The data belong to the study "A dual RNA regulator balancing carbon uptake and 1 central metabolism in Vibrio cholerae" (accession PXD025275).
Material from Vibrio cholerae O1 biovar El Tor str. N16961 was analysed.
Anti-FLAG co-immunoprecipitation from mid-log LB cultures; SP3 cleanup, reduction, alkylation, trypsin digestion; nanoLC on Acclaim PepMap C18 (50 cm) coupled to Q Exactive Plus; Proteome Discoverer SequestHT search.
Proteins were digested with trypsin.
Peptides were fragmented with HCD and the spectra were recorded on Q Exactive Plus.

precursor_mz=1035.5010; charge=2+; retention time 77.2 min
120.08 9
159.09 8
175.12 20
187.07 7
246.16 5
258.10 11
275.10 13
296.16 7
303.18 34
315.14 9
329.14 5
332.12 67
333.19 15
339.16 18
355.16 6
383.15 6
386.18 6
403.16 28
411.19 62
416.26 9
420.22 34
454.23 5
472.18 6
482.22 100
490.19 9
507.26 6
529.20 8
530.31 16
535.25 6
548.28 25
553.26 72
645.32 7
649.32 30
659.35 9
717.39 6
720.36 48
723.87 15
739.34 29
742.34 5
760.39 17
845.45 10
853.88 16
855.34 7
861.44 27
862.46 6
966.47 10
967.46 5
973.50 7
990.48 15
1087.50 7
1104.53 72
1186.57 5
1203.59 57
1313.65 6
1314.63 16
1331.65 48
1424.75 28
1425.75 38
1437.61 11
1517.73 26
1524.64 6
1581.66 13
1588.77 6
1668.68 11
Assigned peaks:
175.12  y1+ +R
246.16  y2+ +A
303.18  y3+ +G
416.26  y4+ +I
530.31  y5+ +N
659.35  y6+ +E
760.39  y7+ +T
861.44  y8+ +T
990.48  y9+ +E
1104.53  y10+ +N
1203.59  y11+ +V
1331.65  y12+ +Q
1517.73  y13+ +W
1588.77  y14+ +A
296.16  b3+ +(-17.03)-QIA
411.19  b4+ +D
482.22  b5+ +A
553.26  b6+ +A
739.34  b7+ +W
966.47  b9+ +QV
1087.50  y10-NH3+
1186.57  y11-NH3+
1313.65  y12-H2O+
1314.63  y12-NH3+
535.25  b6-H2O+
454.23  a5+
187.07  AD internal
315.14  WQ internal
329.14  ADAA internal
386.18  AWQ internal
159.09  immonium W
Candidates:
1) (-17.03)-QIADAAWQVNETTENIGAR (confidence 99%)
Theoretical neutral mass: 2068.9814 Da
Precursor mass error: +2.9 ppm
Explained intensity: 58%
Bonds covered: 16 of 18
Order taken from the database: Q1-A3